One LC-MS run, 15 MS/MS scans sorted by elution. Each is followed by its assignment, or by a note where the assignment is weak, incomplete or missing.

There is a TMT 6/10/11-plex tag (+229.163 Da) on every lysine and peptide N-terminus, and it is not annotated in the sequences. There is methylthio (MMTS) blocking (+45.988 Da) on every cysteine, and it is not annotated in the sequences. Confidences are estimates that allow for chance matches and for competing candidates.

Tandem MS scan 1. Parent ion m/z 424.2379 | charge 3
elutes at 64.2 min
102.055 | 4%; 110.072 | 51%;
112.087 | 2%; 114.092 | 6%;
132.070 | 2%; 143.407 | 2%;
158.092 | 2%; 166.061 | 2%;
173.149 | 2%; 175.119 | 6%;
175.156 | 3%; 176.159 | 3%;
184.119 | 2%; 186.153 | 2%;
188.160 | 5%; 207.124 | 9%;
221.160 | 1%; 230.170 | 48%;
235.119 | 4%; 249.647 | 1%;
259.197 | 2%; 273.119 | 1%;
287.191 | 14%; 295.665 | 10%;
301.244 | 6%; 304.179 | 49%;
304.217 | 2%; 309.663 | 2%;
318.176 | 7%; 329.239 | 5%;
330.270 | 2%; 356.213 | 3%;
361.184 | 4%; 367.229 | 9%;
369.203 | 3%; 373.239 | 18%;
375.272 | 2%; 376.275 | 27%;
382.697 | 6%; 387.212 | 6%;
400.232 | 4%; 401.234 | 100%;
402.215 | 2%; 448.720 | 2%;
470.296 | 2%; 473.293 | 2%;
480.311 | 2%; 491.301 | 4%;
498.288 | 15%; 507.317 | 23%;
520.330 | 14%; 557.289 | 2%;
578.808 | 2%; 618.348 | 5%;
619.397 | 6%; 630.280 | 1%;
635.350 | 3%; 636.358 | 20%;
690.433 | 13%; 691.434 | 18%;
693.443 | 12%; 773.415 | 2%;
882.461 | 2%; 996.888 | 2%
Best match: GNPHEMK (prob. 99%)
Calculated monoisotopic mass: 1269.6905 Da
Protein match: NADH dehydrogenase [ubiquinone] 1 alpha subcomplex subunit 10, mitochondrial (NDUFA10, A0A5F9D9G8)
Order not shown by the fragments: none
Interpreted peaks:
Imm-E: 102.055
Imm-H: 110.072
PH-CO internal: 207.124
cleaved tag: 230.170
PH internal: 235.119
a1: 259.197
b1: 287.191
b4-NH3^2+: 309.663
b4^2+: 318.176
a2: 373.239
y1: 376.275
b5^2+: 382.697
y4^2+: 387.212
b2: 401.234
a3: 470.296
b3: 498.288
y2: 507.317
y3-H2O: 618.348
b4: 635.350
y3: 636.358
y4: 773.415

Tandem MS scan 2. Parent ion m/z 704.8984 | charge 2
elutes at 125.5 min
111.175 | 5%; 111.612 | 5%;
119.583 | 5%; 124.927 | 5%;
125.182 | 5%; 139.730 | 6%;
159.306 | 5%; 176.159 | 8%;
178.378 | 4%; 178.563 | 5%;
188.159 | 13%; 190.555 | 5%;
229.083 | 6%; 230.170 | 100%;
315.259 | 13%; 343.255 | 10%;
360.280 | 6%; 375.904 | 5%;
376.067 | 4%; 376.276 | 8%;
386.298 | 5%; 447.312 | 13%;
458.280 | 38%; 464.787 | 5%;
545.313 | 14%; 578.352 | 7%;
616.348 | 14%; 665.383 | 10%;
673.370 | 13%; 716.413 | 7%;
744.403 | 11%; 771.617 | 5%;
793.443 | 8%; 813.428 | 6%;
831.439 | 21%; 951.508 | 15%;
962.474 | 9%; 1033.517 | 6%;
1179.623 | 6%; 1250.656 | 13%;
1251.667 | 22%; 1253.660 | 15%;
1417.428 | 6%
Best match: LDSAGASMAK (prob. 99%)
Calculated monoisotopic mass: 1407.7797 Da
Protein match: KAT8 regulatory NSL complex subunit 1 like (KANSL1L, G1SRD2)
Order not shown by the fragments: none
Interpreted peaks:
cleaved tag: 230.170
a1: 315.259
b1: 343.255
y1: 376.276
y2: 447.312
b2: 458.280
b3: 545.313
y3: 578.352
b4: 616.348
y4: 665.383
b5: 673.370
a6: 716.413
b6: 744.403
y6: 793.443
b7-H2O: 813.428
b7: 831.439
y8: 951.508
b8: 962.474
b9: 1033.517

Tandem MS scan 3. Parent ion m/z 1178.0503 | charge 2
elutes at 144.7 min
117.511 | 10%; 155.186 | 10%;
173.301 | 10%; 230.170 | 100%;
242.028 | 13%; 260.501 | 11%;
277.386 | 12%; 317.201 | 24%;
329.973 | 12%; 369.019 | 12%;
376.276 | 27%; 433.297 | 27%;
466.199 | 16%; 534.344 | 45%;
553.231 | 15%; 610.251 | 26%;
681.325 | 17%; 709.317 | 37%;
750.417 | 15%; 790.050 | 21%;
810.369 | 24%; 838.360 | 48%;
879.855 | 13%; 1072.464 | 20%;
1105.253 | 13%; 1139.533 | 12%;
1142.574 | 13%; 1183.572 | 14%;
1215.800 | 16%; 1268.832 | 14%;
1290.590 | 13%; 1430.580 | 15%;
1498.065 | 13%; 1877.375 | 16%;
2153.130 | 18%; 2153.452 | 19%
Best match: SCSGVEFSTSGSSNTDTGK (prob. 99%)
Calculated monoisotopic mass: 2354.0772 Da
Protein match: Non-selective voltage-gated ion channel VDAC2 (VDAC2, P68003)
Order not shown by the fragments: F7-S8, T9-N14, T15-D16
Interpreted peaks:
cleaved tag: 230.170
b1: 317.201
y1: 376.276
y2: 433.297
b2: 466.199
y3: 534.344
b3: 553.231
b4: 610.251
a5: 681.325
b5: 709.317
y5: 750.417
a6: 810.369
b6: 838.360
b8: 1072.464

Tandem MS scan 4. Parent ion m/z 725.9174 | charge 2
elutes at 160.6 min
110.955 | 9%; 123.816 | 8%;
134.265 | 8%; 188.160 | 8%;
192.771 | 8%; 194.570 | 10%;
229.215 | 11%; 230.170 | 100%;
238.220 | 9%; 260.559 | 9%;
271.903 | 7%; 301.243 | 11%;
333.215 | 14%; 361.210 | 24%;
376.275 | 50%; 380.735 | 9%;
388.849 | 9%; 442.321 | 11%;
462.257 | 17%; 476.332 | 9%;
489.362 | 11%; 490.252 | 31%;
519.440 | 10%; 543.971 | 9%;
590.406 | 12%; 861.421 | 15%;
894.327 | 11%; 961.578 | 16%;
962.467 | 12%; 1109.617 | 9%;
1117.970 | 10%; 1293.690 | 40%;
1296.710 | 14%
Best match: MELEETIK (prob. 99%)
Calculated monoisotopic mass: 1449.8155 Da
Protein match: NADH dehydrogenase [ubiquinone] 1 alpha subcomplex subunit 6 (NDUFA6, G1T9F6)
Order not shown by the fragments: L3-E5
Interpreted peaks:
cleaved tag: 230.170
a1: 333.215
b1: 361.210
y1: 376.275
a2: 462.257
y2: 489.362
b2: 490.252
y3: 590.406
b5: 861.421
y6: 961.578
b6: 962.467

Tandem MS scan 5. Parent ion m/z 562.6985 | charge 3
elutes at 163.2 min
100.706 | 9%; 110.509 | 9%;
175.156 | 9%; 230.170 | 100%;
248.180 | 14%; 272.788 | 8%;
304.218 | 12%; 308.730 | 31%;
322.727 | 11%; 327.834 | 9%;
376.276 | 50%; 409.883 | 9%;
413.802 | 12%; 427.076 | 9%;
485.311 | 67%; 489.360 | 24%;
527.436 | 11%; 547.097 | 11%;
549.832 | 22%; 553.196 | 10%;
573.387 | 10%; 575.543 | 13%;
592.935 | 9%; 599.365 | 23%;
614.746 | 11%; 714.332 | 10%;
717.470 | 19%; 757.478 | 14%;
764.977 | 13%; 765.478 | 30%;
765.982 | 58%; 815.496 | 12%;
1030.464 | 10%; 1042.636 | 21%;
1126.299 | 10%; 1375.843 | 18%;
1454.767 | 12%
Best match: GKPLDEVLK (prob. 99%)
Calculated monoisotopic mass: 1685.0696 Da
Protein match: Annexin A1 (ANXA1, P51662)
Order not shown by the fragments: G1-K2, P3-D5
Interpreted peaks:
cleaved tag: 230.170
b2^2+: 322.727
y1: 376.276
b5^2+: 485.311
y2: 489.360
b6^2+: 549.832
b7^2+: 599.365
y4: 717.470
y7: 1042.636

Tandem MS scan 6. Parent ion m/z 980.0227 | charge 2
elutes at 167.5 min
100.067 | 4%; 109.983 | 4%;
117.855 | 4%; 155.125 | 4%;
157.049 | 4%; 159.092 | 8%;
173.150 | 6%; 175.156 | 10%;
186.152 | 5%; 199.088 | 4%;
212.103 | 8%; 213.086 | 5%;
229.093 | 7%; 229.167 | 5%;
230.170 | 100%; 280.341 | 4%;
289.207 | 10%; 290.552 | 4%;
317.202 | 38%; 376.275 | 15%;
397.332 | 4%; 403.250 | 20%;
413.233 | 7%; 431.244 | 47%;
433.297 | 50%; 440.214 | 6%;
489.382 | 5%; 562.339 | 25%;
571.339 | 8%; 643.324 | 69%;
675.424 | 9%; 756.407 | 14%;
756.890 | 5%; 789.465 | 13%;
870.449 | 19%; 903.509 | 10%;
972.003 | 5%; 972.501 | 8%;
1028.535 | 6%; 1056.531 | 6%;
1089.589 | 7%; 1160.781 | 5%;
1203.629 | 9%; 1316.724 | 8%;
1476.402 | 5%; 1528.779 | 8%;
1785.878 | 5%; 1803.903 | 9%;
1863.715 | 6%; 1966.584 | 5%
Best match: SNPDINWNNLEGK (prob. 99%)
Calculated monoisotopic mass: 1958.0263 Da
Order not shown by the fragments: P3-D4
Interpreted peaks:
Imm-W: 159.092
NP internal: 212.103
PD internal: 213.086
NN internal: 229.093
cleaved tag: 230.170
a1: 289.207
b1: 317.202
y1: 376.275
a2: 403.250
b2-H2O: 413.233
b2: 431.244
y2: 433.297
NPDI internal: 440.214
y3: 562.339
b4: 643.324
y4: 675.424
b5: 756.407
y5: 789.465
b6: 870.449
y6: 903.509
a7: 1028.535
b7: 1056.531
y7: 1089.589
y8: 1203.629
y9: 1316.724

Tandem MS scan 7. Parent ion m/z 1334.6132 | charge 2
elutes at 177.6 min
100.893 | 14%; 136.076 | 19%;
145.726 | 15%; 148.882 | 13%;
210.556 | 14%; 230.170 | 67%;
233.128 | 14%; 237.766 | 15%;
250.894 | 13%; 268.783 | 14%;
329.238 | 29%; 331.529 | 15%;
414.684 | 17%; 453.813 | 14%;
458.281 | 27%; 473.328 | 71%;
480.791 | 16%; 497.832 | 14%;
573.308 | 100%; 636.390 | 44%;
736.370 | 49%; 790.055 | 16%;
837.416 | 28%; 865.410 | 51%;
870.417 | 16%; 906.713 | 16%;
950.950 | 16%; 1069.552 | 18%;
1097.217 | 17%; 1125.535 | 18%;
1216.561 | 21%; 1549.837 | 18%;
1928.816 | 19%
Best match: VEDYEPYPDDGMGYGDYPK (prob. 90%)
Calculated monoisotopic mass: 2667.2092 Da
Protein match: NADH:ubiquinone oxidoreductase subunit B8 (NDUFB8, A0A5F9DBP3)
Order not shown by the fragments: P6-Y7, P8-D16, P18-K19
Interpreted peaks:
Imm-Y: 136.076
cleaved tag: 230.170
b1: 329.238
b2: 458.281
y2: 473.328
b3: 573.308
y3: 636.390
b4: 736.370
a5: 837.416
b5: 865.410
b7: 1125.535

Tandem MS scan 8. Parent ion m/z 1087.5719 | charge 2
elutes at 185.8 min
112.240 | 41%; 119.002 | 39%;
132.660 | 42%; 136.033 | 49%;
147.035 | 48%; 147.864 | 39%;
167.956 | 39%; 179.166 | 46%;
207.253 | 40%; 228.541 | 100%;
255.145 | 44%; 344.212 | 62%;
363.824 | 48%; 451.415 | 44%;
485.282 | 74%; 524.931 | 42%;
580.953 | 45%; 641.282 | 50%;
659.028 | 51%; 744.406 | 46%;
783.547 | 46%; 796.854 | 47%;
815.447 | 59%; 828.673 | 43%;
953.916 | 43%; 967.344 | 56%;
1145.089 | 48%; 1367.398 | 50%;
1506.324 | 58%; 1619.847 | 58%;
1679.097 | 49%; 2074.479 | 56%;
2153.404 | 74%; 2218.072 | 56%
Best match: NTGIEAPDYLATVDVNPR (prob. 60%); none of these (prob. 40%)
Interpreted peaks:
y2-NH3: 255.145
b1: 344.212
y4: 485.282
b5: 744.406
b6: 815.447

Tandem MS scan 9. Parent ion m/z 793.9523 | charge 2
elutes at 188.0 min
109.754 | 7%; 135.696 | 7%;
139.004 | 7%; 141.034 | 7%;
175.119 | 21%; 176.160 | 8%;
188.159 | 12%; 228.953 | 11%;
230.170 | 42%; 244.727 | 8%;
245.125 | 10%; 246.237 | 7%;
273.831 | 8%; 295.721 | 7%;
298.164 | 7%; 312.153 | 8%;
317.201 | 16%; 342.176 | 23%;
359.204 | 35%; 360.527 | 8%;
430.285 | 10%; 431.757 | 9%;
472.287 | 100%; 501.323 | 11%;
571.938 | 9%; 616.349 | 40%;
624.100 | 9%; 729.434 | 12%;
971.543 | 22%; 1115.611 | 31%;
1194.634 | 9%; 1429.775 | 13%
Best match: SLADLTAVDIPSR (prob. 99%)
Calculated monoisotopic mass: 1585.8878 Da
Protein match: NADH dehydrogenase [ubiquinone] iron-sulfur protein 3, mitochondrial (NDUFS3, G1SQU6)
Order not shown by the fragments: T6-D9, P11-S12
Interpreted peaks:
y1: 175.119
cleaved tag: 230.170
y2-NH3: 245.125
b1: 317.201
y3-NH3: 342.176
y3: 359.204
b2: 430.285
y4: 472.287
b3: 501.323
b4: 616.349
b5: 729.434
y9: 971.543
b9: 1115.611

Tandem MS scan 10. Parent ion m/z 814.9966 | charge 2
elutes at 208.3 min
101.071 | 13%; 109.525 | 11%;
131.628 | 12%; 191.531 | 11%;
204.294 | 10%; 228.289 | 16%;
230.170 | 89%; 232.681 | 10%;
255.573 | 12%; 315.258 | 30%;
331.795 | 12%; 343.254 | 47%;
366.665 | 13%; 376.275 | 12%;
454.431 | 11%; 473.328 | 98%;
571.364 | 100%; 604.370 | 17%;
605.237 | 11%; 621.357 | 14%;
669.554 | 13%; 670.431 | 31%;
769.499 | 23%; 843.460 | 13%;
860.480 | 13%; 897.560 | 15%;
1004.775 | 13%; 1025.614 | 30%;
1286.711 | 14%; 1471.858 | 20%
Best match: ILDVVQQMPK (prob. 99%)
Calculated monoisotopic mass: 1627.9737 Da
Protein match: NADH dehydrogenase [ubiquinone] 1 alpha subcomplex subunit 5 (NDUFA5, A0A5F9C8N4)
Order not shown by the fragments: L2-D3
Interpreted peaks:
Imm-Q: 101.071
cleaved tag: 230.170
a1: 315.258
b1: 343.254
y1: 376.275
y2: 473.328
b3: 571.364
y3: 604.370
b4: 670.431
b5: 769.499
y5-NH3: 843.460
y5: 860.480
b6: 897.560
b7: 1025.614

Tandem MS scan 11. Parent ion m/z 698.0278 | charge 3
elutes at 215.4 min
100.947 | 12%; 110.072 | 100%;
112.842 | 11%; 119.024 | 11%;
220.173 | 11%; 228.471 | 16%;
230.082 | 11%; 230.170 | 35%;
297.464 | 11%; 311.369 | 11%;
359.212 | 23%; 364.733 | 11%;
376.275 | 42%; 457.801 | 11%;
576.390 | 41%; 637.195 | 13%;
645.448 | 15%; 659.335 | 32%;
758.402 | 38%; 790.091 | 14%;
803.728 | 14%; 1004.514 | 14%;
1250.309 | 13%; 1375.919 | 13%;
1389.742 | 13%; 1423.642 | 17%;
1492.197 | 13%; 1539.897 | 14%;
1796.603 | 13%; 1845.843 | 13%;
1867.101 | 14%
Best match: EWNVLETECHSLK (prob. 90%)
Calculated monoisotopic mass: 2091.0535 Da
Protein match: Sarcolemmal membrane-associated protein (SLMAP, Q28623)
Order not shown by the fragments: W2-N3, L5-H10, S11-L12
Interpreted peaks:
Imm-H: 110.072
cleaved tag: 230.170
b1: 359.212
y1: 376.275
y3: 576.390
b3: 659.335
b4: 758.402

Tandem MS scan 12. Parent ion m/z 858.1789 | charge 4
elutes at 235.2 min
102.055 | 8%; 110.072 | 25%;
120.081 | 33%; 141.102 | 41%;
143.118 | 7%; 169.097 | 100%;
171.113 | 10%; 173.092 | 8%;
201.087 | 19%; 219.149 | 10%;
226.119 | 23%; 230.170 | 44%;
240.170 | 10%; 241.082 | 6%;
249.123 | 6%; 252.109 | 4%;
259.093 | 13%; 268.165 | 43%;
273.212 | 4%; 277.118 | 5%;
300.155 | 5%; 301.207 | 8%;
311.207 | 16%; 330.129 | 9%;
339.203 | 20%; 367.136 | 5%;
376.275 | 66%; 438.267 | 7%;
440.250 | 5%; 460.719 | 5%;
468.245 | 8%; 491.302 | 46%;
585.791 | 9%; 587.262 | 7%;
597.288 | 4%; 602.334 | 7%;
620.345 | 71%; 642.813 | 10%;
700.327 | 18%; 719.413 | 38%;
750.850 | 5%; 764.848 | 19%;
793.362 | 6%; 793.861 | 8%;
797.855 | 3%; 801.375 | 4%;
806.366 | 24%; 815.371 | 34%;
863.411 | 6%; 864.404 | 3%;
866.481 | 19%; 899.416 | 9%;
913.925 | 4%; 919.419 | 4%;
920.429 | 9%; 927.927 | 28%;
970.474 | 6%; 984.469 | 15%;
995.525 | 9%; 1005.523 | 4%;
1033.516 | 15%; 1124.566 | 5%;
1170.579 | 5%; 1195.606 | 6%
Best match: AHCIYGLHNDETPAGLPAVAEEFVEDK (prob. 99%)
Calculated monoisotopic mass: 3428.6787 Da
Protein match: Albumin (ALB, P49065)
Order not shown by the fragments: I4-Y5, P13-A14, P17-V19
Interpreted peaks:
Imm-E: 102.055
Imm-H: 110.072
Imm-F: 120.081
PA-CO internal: 141.102
GL-CO internal: 143.118
PA internal: 169.097
GL internal: 171.113
AE-CO internal: 173.092
AE internal: 201.087
PAG internal: 226.119
cleaved tag: 230.170
EE-H2O internal: 241.082
EF-CO internal: 249.123
HN internal: 252.109
EE internal: 259.093
GLP internal: 268.165
a1: 273.212
EF internal: 277.118
VAE internal: 300.155
b1: 301.207
AEE internal: 330.129
PAGL internal: 339.203
HND internal: 367.136
y1: 376.275
b2: 438.267
b6^2+: 460.719
PAVAE internal: 468.245
y2: 491.302
b8^2+: 585.791
b3: 587.262
PAVAEE internal: 597.288
y3-H2O: 602.334
y3: 620.345
b9^2+: 642.813
b10^2+: 700.327
y4: 719.413
b11^2+: 764.848
b12-H2O^2+: 806.366
b12^2+: 815.371
b5: 863.411
y5: 866.481
b14^2+: 899.416
b15-NH3^2+: 919.419
b6: 920.429
b15^2+: 927.927
b16^2+: 984.469
y6: 995.525
a7: 1005.523
b7: 1033.516
y7: 1124.566
b8: 1170.579
y8: 1195.606

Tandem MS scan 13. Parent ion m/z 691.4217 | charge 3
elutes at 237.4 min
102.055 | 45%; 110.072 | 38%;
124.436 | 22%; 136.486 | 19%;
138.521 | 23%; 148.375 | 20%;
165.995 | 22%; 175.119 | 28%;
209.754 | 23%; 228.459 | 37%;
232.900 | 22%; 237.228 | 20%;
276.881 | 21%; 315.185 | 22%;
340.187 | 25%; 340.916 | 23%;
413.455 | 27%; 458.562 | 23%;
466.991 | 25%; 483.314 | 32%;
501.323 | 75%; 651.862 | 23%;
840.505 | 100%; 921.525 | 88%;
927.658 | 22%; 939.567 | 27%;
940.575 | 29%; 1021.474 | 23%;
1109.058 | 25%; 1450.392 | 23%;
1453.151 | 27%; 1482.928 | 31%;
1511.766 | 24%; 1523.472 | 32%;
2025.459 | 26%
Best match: GITPLEVVLPNTALHLR (prob. 90%)
Calculated monoisotopic mass: 2071.2356 Da
Protein match: Major vault protein (MVP, G1SVM1)
Order not shown by the fragments: G1-T3, P4-E6, V8-L9, P10-L16
Interpreted peaks:
Imm-E: 102.055
Imm-H: 110.072
y1: 175.119
PLE internal: 340.187
b3-H2O: 483.314
b3: 501.323
b6: 840.505
y8: 921.525
b7: 939.567
b16-H2O^2+: 940.575

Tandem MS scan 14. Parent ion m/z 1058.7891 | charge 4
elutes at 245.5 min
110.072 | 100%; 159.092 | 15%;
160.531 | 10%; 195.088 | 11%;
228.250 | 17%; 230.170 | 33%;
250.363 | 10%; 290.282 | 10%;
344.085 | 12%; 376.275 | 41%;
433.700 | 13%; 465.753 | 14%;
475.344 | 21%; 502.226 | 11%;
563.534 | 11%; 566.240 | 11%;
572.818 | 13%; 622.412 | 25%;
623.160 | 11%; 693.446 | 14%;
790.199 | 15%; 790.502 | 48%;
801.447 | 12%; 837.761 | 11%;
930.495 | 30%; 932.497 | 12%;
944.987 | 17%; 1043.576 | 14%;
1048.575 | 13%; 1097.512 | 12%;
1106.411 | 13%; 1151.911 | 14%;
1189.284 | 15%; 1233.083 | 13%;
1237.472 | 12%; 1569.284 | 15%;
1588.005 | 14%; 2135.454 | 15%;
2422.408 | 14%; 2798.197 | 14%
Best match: EVETIELTTTNLEWLHGCPPPYHTFEEPAFVK (prob. 90%)
Calculated monoisotopic mass: 4231.1052 Da
Order not shown by the fragments: E1-I5, T8-F25
Interpreted peaks:
Imm-H: 110.072
Imm-W: 159.092
HG internal: 195.088
cleaved tag: 230.170
HGC internal: 344.085
y1: 376.275
y2: 475.344
y3: 622.412
y4: 693.446
y5: 790.502
b5: 801.447
b6: 930.495
b7: 1043.576
y7: 1048.575

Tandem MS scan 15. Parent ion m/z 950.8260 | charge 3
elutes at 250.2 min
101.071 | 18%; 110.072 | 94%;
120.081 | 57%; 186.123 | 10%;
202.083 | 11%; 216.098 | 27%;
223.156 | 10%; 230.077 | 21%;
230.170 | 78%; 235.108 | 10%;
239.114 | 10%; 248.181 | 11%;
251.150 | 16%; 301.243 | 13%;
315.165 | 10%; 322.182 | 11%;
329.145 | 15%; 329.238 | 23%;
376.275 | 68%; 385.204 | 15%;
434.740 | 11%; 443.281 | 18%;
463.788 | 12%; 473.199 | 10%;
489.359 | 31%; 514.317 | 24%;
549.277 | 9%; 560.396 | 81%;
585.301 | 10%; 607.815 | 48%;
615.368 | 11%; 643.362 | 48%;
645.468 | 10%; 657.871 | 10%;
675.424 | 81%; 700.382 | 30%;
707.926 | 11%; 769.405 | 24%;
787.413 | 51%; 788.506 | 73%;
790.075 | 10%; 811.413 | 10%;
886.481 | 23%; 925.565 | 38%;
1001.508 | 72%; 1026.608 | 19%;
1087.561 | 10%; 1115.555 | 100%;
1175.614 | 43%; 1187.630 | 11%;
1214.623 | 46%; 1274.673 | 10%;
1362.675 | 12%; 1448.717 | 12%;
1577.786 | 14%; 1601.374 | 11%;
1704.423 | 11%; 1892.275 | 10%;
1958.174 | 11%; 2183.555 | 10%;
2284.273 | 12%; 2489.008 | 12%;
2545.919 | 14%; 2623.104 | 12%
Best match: VNAEGSVDNVFSQVCTHLDALK (prob. 99%)
Calculated monoisotopic mass: 2849.4457 Da
Protein match: Adenylate kinase isoenzyme 1 (AK1, P00569)
Order not shown by the fragments: F11-S12
Interpreted peaks:
Imm-Q: 101.071
Imm-H: 110.072
Imm-F: 120.081
DN-CO internal: 202.083
SQ internal: 216.098
HL-CO internal: 223.156
DN internal: 230.077
cleaved tag: 230.170
FS internal: 235.108
TH internal: 239.114
HL internal: 251.150
a1: 301.243
SQV internal: 315.165
VDN internal: 329.145
b1: 329.238
y1: 376.275
b2: 443.281
y2: 489.359
b3: 514.317
y3: 560.396
a4: 615.368
b4: 643.362
y4: 675.424
b5: 700.382
b6-H2O: 769.405
b6: 787.413
y5: 788.506
b7: 886.481
y6: 925.565
b8: 1001.508
y7: 1026.608
a9: 1087.561
b9: 1115.555
y8: 1175.614
b10: 1214.623
y9: 1274.673
b12: 1448.717

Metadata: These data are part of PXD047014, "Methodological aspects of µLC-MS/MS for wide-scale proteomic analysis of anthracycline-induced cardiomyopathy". The sample was sourced from Oryctolagus cuniculus. The study tests whether microflow LC-MS/MS can replace nanoflow LC-MS/MS for deep TMT-based proteomics, applied to rabbit left ventricular myocardium from severe daunorubicin-induced cardiomyopathy. Three daunorubicin-treated and three saline control rabbits were TMT-labelled, pooled, and analysed after 1D or 2D (high-pH fractionation) separation. Sample details: strain: New Zealand White; material: left ventricular myocardium; tmt channels: daunorubicin-treated and saline control, 3 animals each. Proteolysis: trypsin. The mass spectrometer used was Q Exactive, with HCD as the fragmentation method.